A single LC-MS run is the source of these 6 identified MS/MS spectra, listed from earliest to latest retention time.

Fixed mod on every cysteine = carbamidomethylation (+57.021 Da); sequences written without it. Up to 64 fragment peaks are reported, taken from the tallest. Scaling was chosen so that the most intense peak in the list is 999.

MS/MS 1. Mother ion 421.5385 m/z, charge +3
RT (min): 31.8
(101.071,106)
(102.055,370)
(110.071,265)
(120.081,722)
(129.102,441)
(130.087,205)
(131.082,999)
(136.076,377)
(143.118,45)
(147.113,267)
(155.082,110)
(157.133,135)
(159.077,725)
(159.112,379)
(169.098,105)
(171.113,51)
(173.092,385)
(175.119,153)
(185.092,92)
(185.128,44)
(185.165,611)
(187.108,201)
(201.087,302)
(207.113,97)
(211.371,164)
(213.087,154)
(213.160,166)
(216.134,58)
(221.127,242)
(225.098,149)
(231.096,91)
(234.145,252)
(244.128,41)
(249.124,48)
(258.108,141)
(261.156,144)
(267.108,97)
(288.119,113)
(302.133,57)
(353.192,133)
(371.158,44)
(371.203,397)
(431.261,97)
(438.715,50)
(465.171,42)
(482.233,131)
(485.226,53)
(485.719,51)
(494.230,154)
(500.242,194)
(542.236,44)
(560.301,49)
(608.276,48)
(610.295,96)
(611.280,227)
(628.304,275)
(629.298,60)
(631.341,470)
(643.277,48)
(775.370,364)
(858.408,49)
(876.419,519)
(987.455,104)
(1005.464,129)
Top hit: VSAETFQEHSK [99%]
Monoisotopic mass: 1261.5939 Da
Bonds covered: 9 of 10
Measured neutral mass: 1261.594 Da
Explained peaks:
int SA-CO 131.082
int SA 159.077
immonium F 120.081
y7+ 876.419
y1-H2O+ 129.102
y3+ 371.203
int AE-CO 173.092
a2+ 159.112
immonium E 102.055
y6+ 775.370
int AE 201.087
y5+ 628.304
y1+ 147.113
immonium H 110.071
y2+ 234.145
int TF-CO 221.127
y5-NH3+ 611.280
y1-NH3+ 130.087
b2+ 187.108
y4+ 500.242
int ET-H2O 213.087
y8-H2O++ 494.230
int HS 225.098
int QE 258.108
y3-H2O+ 353.192
y4-H2O+ 482.233
y8+ 1005.464
int SAE 288.119
immonium Q 101.071
b2-H2O+ 169.098
y8-H2O+ 987.455
int EH 267.108
y5-H2O+ 610.295
int ET 231.096
y2-H2O+ 216.134
int AET 302.133
y7++ 438.715
y7-H2O+ 858.408
int TF 249.124
int FQEH 542.236

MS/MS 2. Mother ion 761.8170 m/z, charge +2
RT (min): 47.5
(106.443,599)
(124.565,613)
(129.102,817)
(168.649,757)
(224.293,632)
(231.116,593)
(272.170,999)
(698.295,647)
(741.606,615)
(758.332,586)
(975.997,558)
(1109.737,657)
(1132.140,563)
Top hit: VMATCFDHCEPR [90%]
Monoisotopic mass: 1521.6163 Da
Bonds covered: 3 of 11
Measured neutral mass: 1521.619 Da
Explained peaks:
y2+ 272.170
y5+ 698.295
b2+ 231.116

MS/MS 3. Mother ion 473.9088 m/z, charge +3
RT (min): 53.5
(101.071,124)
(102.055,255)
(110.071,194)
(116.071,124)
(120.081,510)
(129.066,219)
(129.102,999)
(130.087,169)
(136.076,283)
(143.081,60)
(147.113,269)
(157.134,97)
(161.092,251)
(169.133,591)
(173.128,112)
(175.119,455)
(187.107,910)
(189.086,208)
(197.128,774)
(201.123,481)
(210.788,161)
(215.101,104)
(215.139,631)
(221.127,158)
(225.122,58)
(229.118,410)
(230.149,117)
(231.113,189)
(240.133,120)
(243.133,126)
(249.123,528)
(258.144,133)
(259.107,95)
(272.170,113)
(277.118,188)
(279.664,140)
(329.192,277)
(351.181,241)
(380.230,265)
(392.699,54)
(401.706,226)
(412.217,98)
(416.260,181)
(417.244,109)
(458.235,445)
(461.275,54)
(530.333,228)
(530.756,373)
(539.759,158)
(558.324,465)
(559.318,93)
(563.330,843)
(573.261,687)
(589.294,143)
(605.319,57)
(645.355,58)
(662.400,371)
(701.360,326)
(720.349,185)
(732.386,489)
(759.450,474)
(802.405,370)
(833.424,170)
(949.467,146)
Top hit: EIVEFTKDEGPR [99%]
Monoisotopic mass: 1418.7042 Da
Bonds covered: 10 of 11
Measured neutral mass: 1418.705 Da
Explained peaks:
y5+ 573.261
a2+ 215.139
immonium F 120.081
y1+ 175.119
y4+ 458.235
y9-H2O++ 530.756
y7+ 802.405
y6+ 701.360
y3+ 329.192
a1+ 102.055
y6++ 351.181
y7++ 401.706
y9++ 539.759
y8+ 949.467
y10++ 589.294
b2+ 243.133
y2+ 272.170
b2-H2O+ 225.122
y7-H2O++ 392.699

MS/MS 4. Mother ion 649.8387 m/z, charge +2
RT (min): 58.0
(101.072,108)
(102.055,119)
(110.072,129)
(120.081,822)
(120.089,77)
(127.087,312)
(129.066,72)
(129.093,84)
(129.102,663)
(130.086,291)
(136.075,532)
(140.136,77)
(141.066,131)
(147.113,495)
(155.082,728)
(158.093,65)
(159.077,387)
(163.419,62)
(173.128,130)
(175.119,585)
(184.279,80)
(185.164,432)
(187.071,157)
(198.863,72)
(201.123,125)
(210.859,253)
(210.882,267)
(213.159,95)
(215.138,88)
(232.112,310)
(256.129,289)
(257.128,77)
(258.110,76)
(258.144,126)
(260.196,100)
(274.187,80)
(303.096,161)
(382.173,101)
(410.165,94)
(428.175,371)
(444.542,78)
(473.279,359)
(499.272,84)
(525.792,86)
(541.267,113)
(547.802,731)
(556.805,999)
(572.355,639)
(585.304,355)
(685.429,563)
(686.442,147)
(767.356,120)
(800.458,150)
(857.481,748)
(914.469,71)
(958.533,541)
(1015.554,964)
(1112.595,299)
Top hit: GEPGTGDIVQAVR [99%]
Monoisotopic mass: 1297.6626 Da
Bonds covered: 10 of 12
Measured neutral mass: 1297.663 Da
Explained peaks:
y11++ 556.805
y10+ 1015.554
y8+ 857.481
y11-H2O++ 547.802
int PG 155.082
y5+ 572.355
y1+ 175.119
y6+ 685.429
y9+ 958.533
int IV-CO 185.164
a2+ 159.077
int PGTGD 428.175
y4+ 473.279
int PG-CO 127.087
y11+ 1112.595
a3+ 256.129
b2+ 187.071
y7+ 800.458
immonium E 102.055
immonium Q 101.072
int IV 213.159
y10-H2O++ 499.272
y2+ 274.187
y1-NH3+ 158.093

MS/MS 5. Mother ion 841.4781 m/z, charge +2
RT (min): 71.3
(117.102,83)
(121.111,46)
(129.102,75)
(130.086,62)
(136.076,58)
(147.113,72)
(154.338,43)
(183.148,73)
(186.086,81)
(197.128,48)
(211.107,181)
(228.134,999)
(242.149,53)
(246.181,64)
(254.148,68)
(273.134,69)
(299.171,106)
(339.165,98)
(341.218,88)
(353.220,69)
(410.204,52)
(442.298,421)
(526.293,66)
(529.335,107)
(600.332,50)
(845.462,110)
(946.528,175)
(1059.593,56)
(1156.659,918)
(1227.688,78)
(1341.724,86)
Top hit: VQLNAPLTSQTSPVVK [99%]
Monoisotopic mass: 1680.9410 Da
Bonds covered: 11 of 15
Measured neutral mass: 1680.942 Da
Explained peaks:
b2+ 228.134
y11+ 1156.659
y4+ 442.298
b2-NH3+ 211.107
y9+ 946.528
y8+ 845.462
y5+ 529.335
int LNA 299.171
b3+ 341.218
y13+ 1341.724
int NA 186.086
y12+ 1227.688
y1-H2O+ 129.102
y1+ 147.113
b5+ 526.293
y2+ 246.181
y1-NH3+ 130.086
y10+ 1059.593
int QL 242.149
int PV 197.128

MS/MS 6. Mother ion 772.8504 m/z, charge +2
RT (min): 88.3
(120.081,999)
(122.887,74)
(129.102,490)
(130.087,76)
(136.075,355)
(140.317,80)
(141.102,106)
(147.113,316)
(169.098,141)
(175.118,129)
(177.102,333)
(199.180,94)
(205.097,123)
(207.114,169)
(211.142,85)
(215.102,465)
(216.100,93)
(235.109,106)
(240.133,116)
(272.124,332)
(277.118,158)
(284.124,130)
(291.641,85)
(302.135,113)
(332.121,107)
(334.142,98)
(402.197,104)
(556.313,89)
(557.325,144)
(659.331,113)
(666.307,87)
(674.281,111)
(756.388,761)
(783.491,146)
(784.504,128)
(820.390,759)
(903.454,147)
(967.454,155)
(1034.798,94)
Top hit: VDSFEFPGLSGM(ox)DK [90%]
Monoisotopic mass: 1543.6865 Da
Bonds covered: 6 of 13
Measured neutral mass: 1543.686 Da
Explained peaks:
immonium F 120.081
y8-CH4SO+ 756.388
y8+ 820.390
y1-H2O+ 129.102
b2+ 215.102
y1+ 147.113
y9+ 967.454
y9-CH4SO+ 903.454
b3-H2O+ 284.124
y7-CH4SO+ 659.331
b3+ 302.135
y4-CH4SO+ 402.197
y6+ 666.307
y1-NH3+ 130.087

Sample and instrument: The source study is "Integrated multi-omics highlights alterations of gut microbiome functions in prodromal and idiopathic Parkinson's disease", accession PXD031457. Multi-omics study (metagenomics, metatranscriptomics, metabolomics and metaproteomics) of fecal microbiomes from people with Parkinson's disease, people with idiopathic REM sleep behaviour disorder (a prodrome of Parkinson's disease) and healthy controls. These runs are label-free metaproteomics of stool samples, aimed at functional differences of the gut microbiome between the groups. Conditions of this sample: organism: human gut metagenome; material: feces. Digestion was done with trypsin. Spectra from Q Exactive HF.